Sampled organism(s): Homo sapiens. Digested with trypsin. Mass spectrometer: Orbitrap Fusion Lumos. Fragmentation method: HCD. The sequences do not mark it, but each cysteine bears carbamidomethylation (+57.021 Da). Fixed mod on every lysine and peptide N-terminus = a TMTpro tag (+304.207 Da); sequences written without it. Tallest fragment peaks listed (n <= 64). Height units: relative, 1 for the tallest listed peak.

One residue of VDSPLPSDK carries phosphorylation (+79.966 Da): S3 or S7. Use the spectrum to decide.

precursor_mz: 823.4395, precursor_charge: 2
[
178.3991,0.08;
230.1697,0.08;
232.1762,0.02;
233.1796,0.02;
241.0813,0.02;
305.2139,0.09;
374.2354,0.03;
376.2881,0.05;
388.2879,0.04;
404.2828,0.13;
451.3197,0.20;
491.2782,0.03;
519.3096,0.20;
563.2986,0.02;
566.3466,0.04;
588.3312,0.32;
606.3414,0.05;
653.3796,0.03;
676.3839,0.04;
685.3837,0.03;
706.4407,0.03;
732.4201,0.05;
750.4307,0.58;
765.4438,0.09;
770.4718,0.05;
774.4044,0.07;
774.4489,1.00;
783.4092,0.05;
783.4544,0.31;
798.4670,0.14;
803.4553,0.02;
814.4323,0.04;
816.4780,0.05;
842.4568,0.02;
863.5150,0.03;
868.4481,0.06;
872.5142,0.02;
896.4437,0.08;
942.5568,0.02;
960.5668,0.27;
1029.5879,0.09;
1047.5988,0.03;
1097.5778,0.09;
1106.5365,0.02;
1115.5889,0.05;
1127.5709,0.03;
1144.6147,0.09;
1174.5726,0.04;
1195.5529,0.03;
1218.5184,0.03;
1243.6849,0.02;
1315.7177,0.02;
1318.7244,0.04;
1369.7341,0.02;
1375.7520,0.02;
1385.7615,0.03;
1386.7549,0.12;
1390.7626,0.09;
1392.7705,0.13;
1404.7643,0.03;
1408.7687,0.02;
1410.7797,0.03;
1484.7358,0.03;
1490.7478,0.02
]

Site assignment: S3 (VDS[Phospho]PLPSDK). y4 at 750.4307, b5 at 896.4437 and y6 at 960.5668: consistent with S3, not with S7.

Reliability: 99%
Fragment assignments: y1 = 451.3197 | y2 = 566.3466 | y3 = 653.3796 | y4 = 750.4307 | y5 = 863.5150 | y6 = 960.5668 | y7 = 1127.5709 | b1 = 404.2828 | b2 = 519.3096 | b5 = 896.4437 | b8 = 1195.5529 | y4-H2O = 732.4201 | y6-H2O = 942.5568 | y7-H3PO4 = 1029.5879 | y8-H3PO4 = 1144.6147 | b3-H3PO4 = 588.3312 | b4-H3PO4 = 685.3837 | b5-H3PO4 = 798.4670 | b8-H3PO4 = 1097.5778 | a1 = 376.2881 | a5 = 868.4481 | p-H3PO4++ = 774.4489 | p-H2O++ = 814.4323 | intact tag = 305.2139